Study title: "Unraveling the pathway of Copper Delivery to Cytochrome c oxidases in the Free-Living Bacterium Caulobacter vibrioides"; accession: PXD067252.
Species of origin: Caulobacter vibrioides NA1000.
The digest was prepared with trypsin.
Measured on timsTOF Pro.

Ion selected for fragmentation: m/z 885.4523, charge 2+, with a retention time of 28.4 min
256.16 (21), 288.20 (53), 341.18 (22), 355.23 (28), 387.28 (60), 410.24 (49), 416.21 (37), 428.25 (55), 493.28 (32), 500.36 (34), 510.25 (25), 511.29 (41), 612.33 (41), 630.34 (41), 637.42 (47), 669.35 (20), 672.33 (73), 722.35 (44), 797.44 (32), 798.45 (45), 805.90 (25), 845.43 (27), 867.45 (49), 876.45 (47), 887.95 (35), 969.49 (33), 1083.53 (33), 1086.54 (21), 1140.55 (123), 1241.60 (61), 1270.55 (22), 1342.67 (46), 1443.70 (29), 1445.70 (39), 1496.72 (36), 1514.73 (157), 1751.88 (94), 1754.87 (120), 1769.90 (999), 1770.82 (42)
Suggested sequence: AAIATTTGNGDC(cam)HLVLR (99%)
Mods: carbamidomethylation on C12; Formula: C73H124N24O25S; Calculated monoisotopic mass: 1768.8890 Da; Precursor mass error: +0.6 ppm; Matched intensity: 77%; Bond coverage: 12 of 16; Protein: Phospho-2-dehydro-3-deoxyheptonate aldolase (CCNA_01463, A0A0H3C6M7); Observed mass: 1768.890 Da
Fragment ions: 288.20 = y2 +LR, 387.28 = y3 +V, 500.36 = y4 +L, 637.42 = y5 +H, 797.44 = y6 +C(cam), 969.49 = y8 +GD, 1083.53 = y9 +N, 1140.55 = y10 +G, 1241.60 = y11 +T, 1342.67 = y12 +T, 1443.70 = y13 +T, 722.35 = y13^2+, 1514.73 = y14 +A, 256.16 = b3 +AAI, 428.25 = b5 +AT, 630.34 = b7 +TT, 1270.55 = b13, 1496.72 = y14-H2O, 805.90 = y15-NH3^2+, 410.24 = b5-H2O, 511.29 = b6-H2O, 612.33 = b7-H2O, 669.35 = b8-H2O, 876.45 = parent-H2O^2+, 1769.90 = parent, 510.25 = internal-C(cam)HLV